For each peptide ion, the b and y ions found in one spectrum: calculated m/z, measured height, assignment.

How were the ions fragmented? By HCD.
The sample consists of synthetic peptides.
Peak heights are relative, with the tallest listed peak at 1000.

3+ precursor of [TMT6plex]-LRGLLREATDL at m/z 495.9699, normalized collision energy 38
132.10: 1000 [y1]
247.13: 666 [y2]
250.18: 666 [b2++]
278.69: 133 [b3++]
335.23: 67 [b4++]
343.25: 200 [b1]
348.18: 67 [y3]
391.78: 133 [b5++]
469.83: 133 [b6++]
534.35: 200 [b7++]
569.87: 67 [b8++]
620.39: 267 [b9++]
677.90: 467 [b10++]
704.36: 133 [y6]
817.44: 133 [y7]
987.55: 267 [y9]

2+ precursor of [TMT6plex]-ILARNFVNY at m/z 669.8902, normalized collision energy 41
182.08: 237 [y1]
296.12: 184 [y2]
342.24: 474 [b4++]
343.25: 869 [b1]
399.26: 474 [b5++]
456.34: 1000 [b2]
472.80: 421 [b6++]
522.33: 263 [b7++]
527.38: 921 [b3]
579.35: 368 [b8++]
797.52: 105 [b5]
812.40: 105 [y6]
883.44: 211 [y7]
944.59: 184 [b6]
996.53: 710 [y8]
1043.66: 105 [b7]

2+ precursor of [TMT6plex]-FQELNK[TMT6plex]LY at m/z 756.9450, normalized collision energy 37
377.24: 620 [b1]
505.30: 590 [b2]
609.87: 910 [b6++]
634.34: 1000 [b3]
652.42: 720 [y3]
666.41: 460 [b7++]
747.42: 560 [b4]
766.47: 520 [y4]
861.47: 700 [b5]
879.55: 480 [y5]
1008.59: 270 [y6]
1136.65: 390 [y7]

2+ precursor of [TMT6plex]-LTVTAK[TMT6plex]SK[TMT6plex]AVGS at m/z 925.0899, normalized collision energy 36
343.25: 550 [b1]
444.30: 350 [b2]
543.37: 230 [b3]
644.42: 230 [b4]
653.91: 180 [y9++]
690.43: 120 [y5]
703.44: 110 [y10++]
715.46: 120 [b5]
753.97: 230 [y11++]
759.01: 600 [b8++]
777.47: 260 [y6]
794.52: 1000 [b9++]
844.06: 790 [b10++]
872.57: 320 [b11++]
1072.71: 220 [b6]
1134.72: 200 [y7]
1159.75: 110 [b7]
1205.76: 160 [y8]
1306.81: 260 [y9]
1405.88: 90 [y10]
1506.93: 200 [y11]

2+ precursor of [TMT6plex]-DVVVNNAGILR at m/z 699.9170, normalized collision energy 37
175.12: 750 [y1]
288.20: 70 [y2]
345.20: 670 [b1]
444.27: 580 [b2]
529.35: 1000 [y5]
543.33: 680 [b3]
642.40: 450 [b4]
643.39: 90 [y6]
756.45: 320 [b5]
757.43: 260 [y7]
856.50: 260 [y8]
870.49: 150 [b6]
941.53: 120 [b7]
955.57: 250 [y9]
998.55: 400 [b8]
1054.64: 430 [y10]
1111.63: 130 [b9]

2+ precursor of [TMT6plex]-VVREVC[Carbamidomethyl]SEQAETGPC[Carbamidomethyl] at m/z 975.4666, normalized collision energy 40
179.05: 360 [y1]
276.10: 1000 [y2]
329.24: 90 [b1]
333.12: 270 [y3]
428.31: 70 [b2]
434.17: 40 [y4]
530.29: 30 [b7++]
584.41: 40 [b3]
594.82: 170 [b8++]
658.85: 340 [b9++]
694.36: 130 [b10++]
713.45: 30 [b4]
758.89: 110 [b11++]
809.41: 10 [b12++]
812.52: 20 [b5]
1059.58: 20 [b7]
1188.62: 80 [b8]
1316.68: 30 [b9]
1387.72: 10 [b10]
1516.76: 20 [b11]